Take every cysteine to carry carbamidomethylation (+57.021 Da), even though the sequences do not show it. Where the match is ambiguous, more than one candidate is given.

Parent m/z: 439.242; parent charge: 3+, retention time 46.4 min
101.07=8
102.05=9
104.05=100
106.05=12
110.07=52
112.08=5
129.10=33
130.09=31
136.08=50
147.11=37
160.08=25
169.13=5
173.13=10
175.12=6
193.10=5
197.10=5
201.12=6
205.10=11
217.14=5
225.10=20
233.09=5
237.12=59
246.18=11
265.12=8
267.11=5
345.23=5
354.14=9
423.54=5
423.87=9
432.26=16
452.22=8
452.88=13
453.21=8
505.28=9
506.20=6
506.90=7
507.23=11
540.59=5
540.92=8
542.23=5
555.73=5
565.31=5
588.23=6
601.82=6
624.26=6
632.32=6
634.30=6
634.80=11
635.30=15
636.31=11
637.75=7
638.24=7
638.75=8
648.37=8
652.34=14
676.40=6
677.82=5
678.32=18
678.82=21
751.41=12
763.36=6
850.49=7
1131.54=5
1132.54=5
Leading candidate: LNTHVVGYSAVR
ID confidence: 99%
Other candidates: none found
Mods: none
Monoisotopic mass: 1314.7044 Da
Share of listed intensity explained: 20%
Bond coverage: 7 of 11
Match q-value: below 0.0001
From protein: ATP-dependent Clp protease ATP-binding subunit ClpX (clpX, A0A414L2L5)
Position in protein: 263-274
Stretches of unproven order: N2-H4, G7-Y8, A10-V11
Assigned peaks: 175.12 is y1 +R; 345.23 is y3 +AV; 432.26 is y4 +S; 652.34 is y6 +GY; 751.41 is y7 +V; 850.49 is y8 +V; 601.82 is y11++ +NTH; 565.31 is b5; 110.07 is imm(H); 136.08 is imm(Y)

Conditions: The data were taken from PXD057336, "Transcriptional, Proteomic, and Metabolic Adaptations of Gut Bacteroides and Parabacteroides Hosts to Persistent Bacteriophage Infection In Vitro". The study asks how gut Bacteroides and Parabacteroides hosts adapt to persistent phage infection (crAss-like and other phages), allowing phage and host to coexist. Four phage-host pairs were serially co-cultured with phage, or without phage as controls, for 5 days in FAB medium, with 4 biological replicates each. Cell pellets and culture supernatants were collected at mid-log phase on day 5 for proteomics. The sample was digested using trypsin. Setup: Orbitrap Exploris 480, HCD.